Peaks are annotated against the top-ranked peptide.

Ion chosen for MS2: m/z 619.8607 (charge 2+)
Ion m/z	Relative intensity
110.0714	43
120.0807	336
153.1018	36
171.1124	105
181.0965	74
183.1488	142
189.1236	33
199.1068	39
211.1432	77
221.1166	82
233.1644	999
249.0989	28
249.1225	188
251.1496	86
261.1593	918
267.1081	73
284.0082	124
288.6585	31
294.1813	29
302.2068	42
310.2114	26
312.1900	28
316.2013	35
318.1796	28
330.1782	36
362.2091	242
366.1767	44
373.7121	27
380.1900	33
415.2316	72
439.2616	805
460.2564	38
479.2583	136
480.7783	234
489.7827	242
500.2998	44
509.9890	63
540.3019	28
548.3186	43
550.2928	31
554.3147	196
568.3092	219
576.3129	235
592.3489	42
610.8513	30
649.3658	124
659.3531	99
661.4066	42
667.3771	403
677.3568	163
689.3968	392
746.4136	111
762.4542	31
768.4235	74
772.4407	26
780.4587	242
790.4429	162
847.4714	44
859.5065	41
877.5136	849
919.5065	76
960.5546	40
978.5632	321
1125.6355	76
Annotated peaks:
| m/z | ion |
|---|---|
| 189.1236 | y2 +GL |
| 302.2068 | y3 +L |
| 439.2616 | y4 +H |
| 568.3092 | y5 +E |
| 667.3771 | y6 +V |
| 780.4587 | y7 +I |
| 877.5136 | y8 +P |
| 978.5632 | y9 +T |
| 489.7827 | y9++ |
| 1125.6355 | y10 +F |
| 261.1593 | b2 +IF |
| 362.2091 | b3 +T |
| 554.3147 | b10++ |
| 171.1124 | y2-H2O |
| 550.2928 | y5-H2O |
| 649.3658 | y6-H2O |
| 762.4542 | y7-H2O |
| 859.5065 | y8-H2O |
| 960.5546 | y9-H2O |
| 480.7783 | y9-H2O++ |
| 919.5065 | b8-H2O |
| 460.2564 | b8-H2O++ |
| 233.1644 | a2 |
| 610.8513 | prec-H2O++ |
| 181.0965 | int. TP-H2O |
| 183.1488 | int. PI-CO |
| 199.1068 | int. TP |
| 211.1432 | int. PI |
| 249.0989 | int. EH-H2O |
| 249.1225 | int. FT |
| 251.1496 | int. HL |
| 267.1081 | int. EH |
| 294.1813 | int. TPI-H2O |
| 310.2114 | int. PIV |
| 312.1900 | int. TPI |
| 366.1767 | int. VEH |
| 380.1900 | int. EHL |
| 479.2583 | int. IVEH |
| 576.3129 | int. PIVEH |
| 689.3968 | int. PIVEHL |
| 110.0714 | imm H |
| 120.0807 | imm F |
Candidates, best first:
* IFTPIVEHLGL	almost certain, 99%
Chemical formula: C60H95N13O15; Calculated mass: 1237.7071 Da; Matched intensity: 86%; Backbone bonds with an ion: 10 of 10; From protein: RNA-binding protein PNO1 (PNO1, Q9NRX1); Residues: 95-105; Organism: Homo sapiens; Precursor neutral mass: 1237.707 Da; Residues whose order the peaks leave open: none

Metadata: The biological source of the sample is Homo sapiens. These are HCD spectra.